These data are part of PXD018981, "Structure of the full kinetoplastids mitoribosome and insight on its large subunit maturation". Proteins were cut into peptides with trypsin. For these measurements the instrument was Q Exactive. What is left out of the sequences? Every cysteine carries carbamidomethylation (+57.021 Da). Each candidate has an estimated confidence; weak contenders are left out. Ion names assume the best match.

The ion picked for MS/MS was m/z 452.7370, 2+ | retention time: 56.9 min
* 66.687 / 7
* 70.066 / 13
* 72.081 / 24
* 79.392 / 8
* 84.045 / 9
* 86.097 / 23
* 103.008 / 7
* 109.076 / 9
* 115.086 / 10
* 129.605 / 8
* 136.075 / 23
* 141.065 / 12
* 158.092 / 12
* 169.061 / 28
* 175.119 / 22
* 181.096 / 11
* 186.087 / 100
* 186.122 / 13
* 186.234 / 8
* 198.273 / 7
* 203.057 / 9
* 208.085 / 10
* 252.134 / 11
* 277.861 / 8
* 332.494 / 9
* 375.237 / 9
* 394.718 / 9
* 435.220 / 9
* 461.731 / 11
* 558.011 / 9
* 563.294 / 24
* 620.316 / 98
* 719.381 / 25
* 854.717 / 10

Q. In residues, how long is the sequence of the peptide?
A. 9 residues.

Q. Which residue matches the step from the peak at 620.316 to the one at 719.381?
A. The gap is 99.065, which matches valine (V), residue mass 99.068.

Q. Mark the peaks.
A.
175.119 → y1 +R
375.237 → y3 +LS
563.294 → y5 +GM
620.316 → y6 +G
719.381 → y7 +V
186.087 → b2 +AN
169.061 → b2-NH3
158.092 → a2
72.081 → imm V
86.097 → imm L/I

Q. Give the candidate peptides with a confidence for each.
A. ANVGGMLSR [0.99]

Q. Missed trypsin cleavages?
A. Count: 0.

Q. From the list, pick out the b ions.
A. b2.

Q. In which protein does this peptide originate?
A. Putative mitochondrial RNA binding protein (C3747_73g110, A0A2V2WNM0, Trypanosoma cruzi), residues 287 to 295 (shared; other genes: 1).